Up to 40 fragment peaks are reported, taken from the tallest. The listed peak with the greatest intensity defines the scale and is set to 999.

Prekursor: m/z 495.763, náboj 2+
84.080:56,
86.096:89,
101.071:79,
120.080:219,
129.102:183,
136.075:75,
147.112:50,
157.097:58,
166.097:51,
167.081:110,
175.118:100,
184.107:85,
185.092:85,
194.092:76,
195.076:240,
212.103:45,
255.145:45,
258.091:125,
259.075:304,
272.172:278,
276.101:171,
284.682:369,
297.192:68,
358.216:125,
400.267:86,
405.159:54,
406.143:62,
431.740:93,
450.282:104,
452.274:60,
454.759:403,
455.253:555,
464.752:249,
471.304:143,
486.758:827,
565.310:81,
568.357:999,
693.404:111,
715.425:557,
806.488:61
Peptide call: QM[Oxidation]FPAKPR
P(correct): 99%
Modified residues: oxidation on M2
Calculated monoisotopic mass: 989.5117 Da
Explained intensity: 63%
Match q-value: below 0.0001
Observed mass: 989.511 Da
Peak identities: 568.357 [y5+], 486.758 [prec-H2O++], 715.425 [y6+], 284.682 [y5++], 259.075 [b2-NH3+], 272.172 [y2+], 120.080 [immonium F], 276.101 [b2+], 471.304 [y4+], 258.091 [b2-H2O+], 358.216 [y6++], 175.118 [y1+], 400.267 [y3+], 101.071 [a1+], 297.192 [internal PAK], 406.143 [b3-NH3+], 84.080 [immonium K-NH3], 405.159 [b3-H2O+], 212.103 [b2-CH4SO+], 255.145 [y2-NH3+]

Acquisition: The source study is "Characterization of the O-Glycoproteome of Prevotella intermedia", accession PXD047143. The material is from Prevotella intermedia ATCC 25611 = DSM 20706. Recorded for this sample: strain: ATCC 25611. Enzymatic digestion was performed using trypsin. Note that the instrument was Orbitrap Fusion Lumos.